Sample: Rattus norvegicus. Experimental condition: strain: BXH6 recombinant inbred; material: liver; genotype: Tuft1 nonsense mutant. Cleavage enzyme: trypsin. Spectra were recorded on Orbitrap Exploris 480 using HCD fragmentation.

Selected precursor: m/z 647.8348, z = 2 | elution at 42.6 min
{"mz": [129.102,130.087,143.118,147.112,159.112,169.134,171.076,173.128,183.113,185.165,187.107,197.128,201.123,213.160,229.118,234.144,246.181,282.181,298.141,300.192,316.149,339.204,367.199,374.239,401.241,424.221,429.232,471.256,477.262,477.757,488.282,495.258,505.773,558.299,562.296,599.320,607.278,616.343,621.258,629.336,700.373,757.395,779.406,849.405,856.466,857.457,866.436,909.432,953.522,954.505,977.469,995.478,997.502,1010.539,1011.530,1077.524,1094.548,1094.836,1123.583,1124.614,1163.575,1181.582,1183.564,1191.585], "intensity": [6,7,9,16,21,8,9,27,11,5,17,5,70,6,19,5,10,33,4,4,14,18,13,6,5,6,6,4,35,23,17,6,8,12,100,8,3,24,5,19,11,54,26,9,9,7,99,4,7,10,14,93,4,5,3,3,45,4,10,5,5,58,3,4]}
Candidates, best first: {"ISVESYQNQVK": 0.99}
PTMs: none
Chemical formula: C56H91N15O20
Calculated monoisotopic mass: 1293.6565 Da
Matched intensity: 61%
Bond coverage: 10 of 10
Measured neutral mass: 1293.655 Da
Order not fixed by the main ion series: none
Peak annotations: y1-H2O 129.102; y1-NH3 130.087; y1 147.112; SV-CO internal 159.112; a2 173.128; b2-H2O 183.113; SV internal 187.107; b2 201.123; VE internal 229.118; y2 246.181; b3-H2O 282.181; SVE-H2O internal 298.141; b3 300.192; SVE internal 316.149; y3 374.239; a4 401.241; b4 429.232; y4-NH3 471.256; y4 488.282; y5-NH3 599.320; y5 616.343; y6 779.406; y7-NH3 849.405; y7 866.436; y8-H2O 977.469; y8 995.478; y9-NH3 1077.524; y9 1094.548; y10-H2O 1163.575; y10 1181.582